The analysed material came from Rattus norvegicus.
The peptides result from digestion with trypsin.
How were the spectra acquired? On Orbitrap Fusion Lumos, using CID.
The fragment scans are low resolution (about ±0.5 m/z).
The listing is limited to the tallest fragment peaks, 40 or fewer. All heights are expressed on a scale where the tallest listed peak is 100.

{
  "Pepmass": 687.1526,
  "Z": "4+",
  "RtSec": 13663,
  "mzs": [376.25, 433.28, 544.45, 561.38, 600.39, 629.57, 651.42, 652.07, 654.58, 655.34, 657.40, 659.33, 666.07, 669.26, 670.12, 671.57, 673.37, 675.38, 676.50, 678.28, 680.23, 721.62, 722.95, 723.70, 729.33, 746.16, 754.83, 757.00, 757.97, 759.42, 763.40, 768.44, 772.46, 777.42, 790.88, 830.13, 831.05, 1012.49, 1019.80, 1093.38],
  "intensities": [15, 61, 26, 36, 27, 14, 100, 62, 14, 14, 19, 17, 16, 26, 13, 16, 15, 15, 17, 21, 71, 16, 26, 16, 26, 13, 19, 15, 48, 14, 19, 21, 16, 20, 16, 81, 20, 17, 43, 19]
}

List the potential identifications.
{"[TMT6plex]-FFPPILK[TMT6plex]PM[Oxidation]LPPNAFQGK[TMT6plex]": "90%"}

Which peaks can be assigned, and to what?
651.42 b7++ | 830.13 b10++ | 433.28 y2 | 1019.80 b14++ | 561.38 y3 | 544.45 y8++ or y3-NH3 | 722.95 y11++ | 1093.38 b15++ | 376.25 y1

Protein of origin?
2,4-dienoyl-CoA reductase [(3E)-enoyl-CoA-producing], mitochondrial (Decr1, Q64591), residues 43 to 60.